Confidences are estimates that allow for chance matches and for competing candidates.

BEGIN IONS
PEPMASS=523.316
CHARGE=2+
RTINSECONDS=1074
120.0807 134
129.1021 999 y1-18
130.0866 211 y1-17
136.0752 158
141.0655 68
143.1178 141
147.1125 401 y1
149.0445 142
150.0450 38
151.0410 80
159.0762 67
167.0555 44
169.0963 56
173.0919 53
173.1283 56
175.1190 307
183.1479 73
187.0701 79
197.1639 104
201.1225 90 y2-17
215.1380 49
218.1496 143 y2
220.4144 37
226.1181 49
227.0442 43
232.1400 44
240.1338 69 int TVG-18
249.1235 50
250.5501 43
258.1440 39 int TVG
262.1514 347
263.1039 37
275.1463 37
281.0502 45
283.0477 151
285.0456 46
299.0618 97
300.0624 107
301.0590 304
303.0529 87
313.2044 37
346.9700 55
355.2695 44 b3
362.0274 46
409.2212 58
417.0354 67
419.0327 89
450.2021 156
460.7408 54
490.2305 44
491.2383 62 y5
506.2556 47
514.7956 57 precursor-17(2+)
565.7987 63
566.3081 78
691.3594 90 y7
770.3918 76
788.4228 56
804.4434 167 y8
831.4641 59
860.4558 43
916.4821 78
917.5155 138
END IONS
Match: KIITVGTDAK (0.99)
Theoretical neutral mass: 1044.6179 Da
Share of listed intensity explained: 35%
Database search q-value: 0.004
Observed mass: 1044.617 Da
Cleavage: one end was not made by the enzyme

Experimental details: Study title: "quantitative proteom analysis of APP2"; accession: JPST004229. Species of origin: Arabidopsis thaliana. Peptides were generated by digestion with trypsin. The spectra come from Orbitrap Exploris 480, and fragmentation was by HCD.